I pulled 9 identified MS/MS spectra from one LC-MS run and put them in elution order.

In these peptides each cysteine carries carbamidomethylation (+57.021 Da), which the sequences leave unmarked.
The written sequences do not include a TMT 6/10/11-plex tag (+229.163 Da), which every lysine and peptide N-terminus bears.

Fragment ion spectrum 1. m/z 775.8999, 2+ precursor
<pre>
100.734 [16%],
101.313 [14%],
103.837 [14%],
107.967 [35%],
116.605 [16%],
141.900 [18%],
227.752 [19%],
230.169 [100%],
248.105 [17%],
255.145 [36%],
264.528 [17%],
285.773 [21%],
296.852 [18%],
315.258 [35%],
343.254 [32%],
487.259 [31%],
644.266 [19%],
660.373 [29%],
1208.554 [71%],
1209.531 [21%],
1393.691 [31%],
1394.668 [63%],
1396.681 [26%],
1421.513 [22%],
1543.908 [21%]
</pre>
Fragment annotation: intact tag (230.169), y2-NH3 (255.145), a1 (315.258), b1 (343.254), y4 (487.259), b4 (660.373), y11 (1208.554)
Peptide call: ITSEAFGESQPR
How sure: good
Also possible: -
PTMs: only the fixed ones | Elemental formula: C64[13C]4H108N17[15N]O23 | Explained intensity: 45% | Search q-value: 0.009 | Precursor neutral mass: 1549.785 Da

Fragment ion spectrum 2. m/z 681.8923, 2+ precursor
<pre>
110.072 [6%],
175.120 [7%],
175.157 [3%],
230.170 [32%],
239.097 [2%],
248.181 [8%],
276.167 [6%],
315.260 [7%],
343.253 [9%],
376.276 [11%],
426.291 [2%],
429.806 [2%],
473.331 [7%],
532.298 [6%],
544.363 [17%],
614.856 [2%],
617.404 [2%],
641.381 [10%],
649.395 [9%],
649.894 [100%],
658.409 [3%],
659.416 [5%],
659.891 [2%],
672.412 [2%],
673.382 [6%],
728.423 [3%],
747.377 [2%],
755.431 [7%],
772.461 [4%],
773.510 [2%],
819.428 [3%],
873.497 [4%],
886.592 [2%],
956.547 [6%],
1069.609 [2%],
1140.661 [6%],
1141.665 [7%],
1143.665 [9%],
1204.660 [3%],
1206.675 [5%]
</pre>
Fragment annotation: intact tag (230.170), a1 (315.260), b1 (343.253), y1 (376.276), b2-CH4SO (426.291), y3 (544.363), y4-NH3 (641.381), precursor-CH4SO^2 (649.894), y4 (658.409), precursor-NH3^2 (673.382), y5-NH3 (755.431), y5 (772.461), b5 (819.428), y6 (873.497)
Peptide call: LM(+15.99)TNNPAK
How sure: firm
Also possible: -
PTMs: oxidation on M2 | Elemental formula: C53[13C]8H105N13[15N]2O17S | Explained intensity: 65% | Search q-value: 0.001 | From protein: GTP cyclohydrolase-2 (ribA, A0A5P6N9F3) | Taxon: Qipengyuania flava | Precursor neutral mass: 1361.770 Da

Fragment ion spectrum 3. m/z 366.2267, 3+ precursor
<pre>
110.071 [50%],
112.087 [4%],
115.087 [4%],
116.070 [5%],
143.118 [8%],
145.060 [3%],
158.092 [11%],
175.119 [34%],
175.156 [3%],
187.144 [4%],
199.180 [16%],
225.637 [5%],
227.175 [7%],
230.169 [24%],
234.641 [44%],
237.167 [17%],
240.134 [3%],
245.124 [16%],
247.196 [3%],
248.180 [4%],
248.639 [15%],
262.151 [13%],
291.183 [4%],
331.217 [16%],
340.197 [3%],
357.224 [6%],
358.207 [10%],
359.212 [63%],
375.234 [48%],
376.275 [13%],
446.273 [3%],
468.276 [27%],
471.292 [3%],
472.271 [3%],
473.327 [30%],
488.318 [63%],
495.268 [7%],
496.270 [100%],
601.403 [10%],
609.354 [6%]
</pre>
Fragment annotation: Imm-H (110.071), Imm-R-NH3 (112.087), y1-NH3 (158.092), y1 (175.119), int. IL-CO (199.180), int. IL (227.175), intact tag (230.169), y2-NH3 (245.124), b2^2 (248.639), y2 (262.151), a1 (331.217), y3-H2O (357.224), y3-NH3 (358.207), b1 (359.212), y3 (375.234), a2 (468.276), y4-NH3 (471.292), y4 (488.318), b2 (496.270), y5 (601.403), b3 (609.354)
Peptide call: EHILLSR
How sure: firm
Also possible: -
PTMs: only the fixed ones | Elemental formula: C46[13C]4H86N13[15N]O13 | Explained intensity: 77% | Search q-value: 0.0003 | Precursor neutral mass: 1095.658 Da

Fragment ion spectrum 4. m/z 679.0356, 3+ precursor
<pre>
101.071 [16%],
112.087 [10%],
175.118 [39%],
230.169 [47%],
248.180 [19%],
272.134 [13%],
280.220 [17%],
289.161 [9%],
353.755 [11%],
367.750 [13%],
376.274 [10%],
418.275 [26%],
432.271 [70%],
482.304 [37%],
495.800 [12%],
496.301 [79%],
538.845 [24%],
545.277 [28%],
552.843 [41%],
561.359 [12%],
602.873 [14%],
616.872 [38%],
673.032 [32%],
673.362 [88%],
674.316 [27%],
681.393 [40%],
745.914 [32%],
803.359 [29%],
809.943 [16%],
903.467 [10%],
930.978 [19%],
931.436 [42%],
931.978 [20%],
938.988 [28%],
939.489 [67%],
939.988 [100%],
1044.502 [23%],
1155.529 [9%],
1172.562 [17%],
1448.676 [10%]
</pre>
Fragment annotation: Imm-Q (101.071), Imm-R-NH3 (112.087), y1 (175.118), intact tag (230.169), y2-NH3 (272.134), y2 (289.161), b2^2 (367.750), b3^2 (432.271), b4^2 (496.301), y4 (545.277), b5^2 (552.843), b6^2 (616.872), precursor-H2O^3 (673.032), precursor-NH3^3 (673.362), y5 (674.316), b7^2 (681.393), b8^2 (745.914), y6 (803.359), b9^2 (809.943), y8 (1044.502), y9-NH3 (1155.529), y9 (1172.562), y11 (1448.676)
Peptide call: KFEQLQEEQQNR
How sure: firm
Also possible: -
PTMs: only the fixed ones | Elemental formula: C82[13C]8H145N23[15N]2O28 | Explained intensity: 61% | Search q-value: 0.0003 | From protein: Energy-dependent translational throttle protein EttA (chvD, A0A222EZG8) | Taxon: Qipengyuania flava | Precursor neutral mass: 2034.085 Da

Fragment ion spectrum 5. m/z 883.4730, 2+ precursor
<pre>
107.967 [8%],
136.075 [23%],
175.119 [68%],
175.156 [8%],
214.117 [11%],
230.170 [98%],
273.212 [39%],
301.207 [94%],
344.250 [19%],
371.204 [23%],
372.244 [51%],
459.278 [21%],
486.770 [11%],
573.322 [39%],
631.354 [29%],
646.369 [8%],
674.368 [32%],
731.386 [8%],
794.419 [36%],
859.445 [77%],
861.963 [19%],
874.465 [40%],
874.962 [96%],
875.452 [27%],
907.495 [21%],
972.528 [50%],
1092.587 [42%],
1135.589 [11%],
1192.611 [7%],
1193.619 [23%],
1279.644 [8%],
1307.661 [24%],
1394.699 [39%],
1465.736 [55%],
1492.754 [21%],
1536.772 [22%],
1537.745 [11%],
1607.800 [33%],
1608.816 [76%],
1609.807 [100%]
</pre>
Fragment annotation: Imm-Y (136.075), y1 (175.119), int. VN (214.117), intact tag (230.170), a1 (273.212), b1 (301.207), a2 (344.250), y3-NH3 (371.204), b2 (372.244), b3 (459.278), b4 (573.322), y6 (631.354), a5 (646.369), b5 (674.368), b6 (731.386), y7 (794.419), b7 (859.445), precursor-H2O^2 (874.465), precursor-NH3^2 (874.962), y8 (907.495), b8 (972.528), y10 (1092.587), b9 (1135.589), b10 (1192.611), y11 (1193.619), b11 (1279.644), y12 (1307.661), y13 (1394.699), y14 (1465.736), b13 (1492.754)
Peptide call: AASNTGQLYGSVNVR
How sure: firm
Also possible: -
PTMs: only the fixed ones | Elemental formula: C72[13C]4H125N22[15N]O25 | Explained intensity: 78% | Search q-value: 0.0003 | From protein: Large ribosomal subunit protein bL9 (rplI, A0A222EVB7) | Taxon: Qipengyuania flava | Precursor neutral mass: 1764.931 Da

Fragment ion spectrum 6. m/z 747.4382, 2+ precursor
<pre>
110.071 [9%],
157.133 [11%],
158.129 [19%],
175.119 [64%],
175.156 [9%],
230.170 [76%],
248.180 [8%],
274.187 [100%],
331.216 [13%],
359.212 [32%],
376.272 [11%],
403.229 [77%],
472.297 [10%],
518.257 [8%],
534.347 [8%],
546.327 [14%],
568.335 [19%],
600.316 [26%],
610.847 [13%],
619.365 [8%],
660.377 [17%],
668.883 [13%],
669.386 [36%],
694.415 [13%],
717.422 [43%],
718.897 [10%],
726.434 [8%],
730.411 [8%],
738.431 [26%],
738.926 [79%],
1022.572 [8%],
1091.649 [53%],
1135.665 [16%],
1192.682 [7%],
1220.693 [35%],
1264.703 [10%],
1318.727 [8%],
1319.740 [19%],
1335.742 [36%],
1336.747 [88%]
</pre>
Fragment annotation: y1 (175.119), intact tag (230.170), y2 (274.187), a1 (331.216), b1 (359.212), y3 (403.229), b2 (472.297), y4 (518.257), b5^2 (546.327), y7^2 (568.335), b6^2 (610.847), b3 (619.365), b7^2 (660.377), precursor-H2O^2 (738.431), precursor-NH3^2 (738.926), y6 (1022.572), b5 (1091.649), y7 (1135.665), b6 (1220.693)
Peptide call: ELFKDEVR
How sure: firm
Also possible: -
PTMs: only the fixed ones | Elemental formula: C62[13C]8H114N14[15N]2O19 | Explained intensity: 63% | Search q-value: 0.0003 | From protein: GMP synthase [glutamine-hydrolyzing] (guaA, A0A5P6N9C2) | Taxon: Qipengyuania flava | Precursor neutral mass: 1492.862 Da

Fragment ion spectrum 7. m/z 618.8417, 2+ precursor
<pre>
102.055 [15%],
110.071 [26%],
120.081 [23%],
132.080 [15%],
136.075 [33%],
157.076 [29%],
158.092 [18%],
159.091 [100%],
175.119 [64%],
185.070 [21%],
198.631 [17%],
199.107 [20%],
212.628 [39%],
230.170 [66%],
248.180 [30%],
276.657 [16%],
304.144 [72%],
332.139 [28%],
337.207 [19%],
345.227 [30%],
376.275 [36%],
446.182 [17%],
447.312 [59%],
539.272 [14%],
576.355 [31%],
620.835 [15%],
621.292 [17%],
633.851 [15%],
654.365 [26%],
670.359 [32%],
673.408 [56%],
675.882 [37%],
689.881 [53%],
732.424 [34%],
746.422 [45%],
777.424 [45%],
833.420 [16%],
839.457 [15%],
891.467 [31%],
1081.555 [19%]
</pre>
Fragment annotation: Imm-F (120.081), y1-NH3 (158.092), y1 (175.119), intact tag (230.170), y3 (345.227), b5 (777.424)
Peptide call: SDVFVDGLR
How sure: good
Also possible: -
PTMs: only the fixed ones | Elemental formula: C52[13C]4H90N13[15N]O17 | Explained intensity: 19% | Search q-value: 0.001 | Precursor neutral mass: 1235.669 Da

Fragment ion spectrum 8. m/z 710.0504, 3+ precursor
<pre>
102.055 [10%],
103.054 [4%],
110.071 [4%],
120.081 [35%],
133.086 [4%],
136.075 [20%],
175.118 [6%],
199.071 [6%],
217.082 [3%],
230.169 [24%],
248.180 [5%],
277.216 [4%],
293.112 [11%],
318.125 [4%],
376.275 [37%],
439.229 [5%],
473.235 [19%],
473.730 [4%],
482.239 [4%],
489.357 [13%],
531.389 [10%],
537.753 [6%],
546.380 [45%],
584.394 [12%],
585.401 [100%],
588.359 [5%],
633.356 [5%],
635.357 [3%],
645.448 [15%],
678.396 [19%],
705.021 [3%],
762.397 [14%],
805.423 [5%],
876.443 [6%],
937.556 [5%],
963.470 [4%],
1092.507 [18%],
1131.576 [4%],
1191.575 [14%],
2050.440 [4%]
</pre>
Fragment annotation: Imm-E (102.055), Imm-F (120.081), Imm-Y (136.075), int. SE-H2O (199.071), int. SE (217.082), intact tag (230.169), int. YE (293.112), y1 (376.275), y2 (489.357), y3 (546.380), b4 (633.356), y4 (645.448), b5 (762.397), b6 (876.443), y6 (937.556), b7 (963.470), b8 (1092.507), b9 (1191.575)
Peptide call: FANAENSEVYEVGIK
How sure: firm
Also possible: -
PTMs: only the fixed ones | Elemental formula: C90[13C]8H152N20[15N]2O30 | Explained intensity: 55% | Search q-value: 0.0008 | Precursor neutral mass: 2127.129 Da

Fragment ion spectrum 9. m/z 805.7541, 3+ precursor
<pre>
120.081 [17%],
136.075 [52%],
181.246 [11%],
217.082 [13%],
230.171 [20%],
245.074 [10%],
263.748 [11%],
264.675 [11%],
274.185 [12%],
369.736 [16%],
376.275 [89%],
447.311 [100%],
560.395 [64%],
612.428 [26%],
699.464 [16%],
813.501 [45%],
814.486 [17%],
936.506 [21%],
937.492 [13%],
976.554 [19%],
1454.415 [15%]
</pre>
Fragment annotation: Imm-Y (136.075), int. TD (217.082), intact tag (230.171), int. DE (245.074), y1 (376.275), y2 (447.311), y3 (560.395), b4 (612.428), b5 (699.464), b7 (813.501), y6 (936.506), b8 (976.554)
Peptide call: VVALSGGYSTDEACSELAK
How sure: good
Also possible: -
PTMs: only the fixed ones | Elemental formula: C98[13C]8H173N23[15N]2O36S | Explained intensity: 80% | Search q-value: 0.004 | From protein: fructose-bisphosphate aldolase (D0Y83_09865, A0A5P6NC38) | Taxon: Qipengyuania flava | Precursor neutral mass: 2414.240 Da

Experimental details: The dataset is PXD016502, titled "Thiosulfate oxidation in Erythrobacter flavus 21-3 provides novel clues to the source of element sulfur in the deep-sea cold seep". The specimen is from Qipengyuania flava. Sample conditions: strain: 21-3; genome: CP032228; material: cells; genotype: wild type; medium: 2216E marine broth in artificial seawater. enzyme=trypsin. Fragmentation was carried out by HCD, with Q Exactive Plus as the instrument.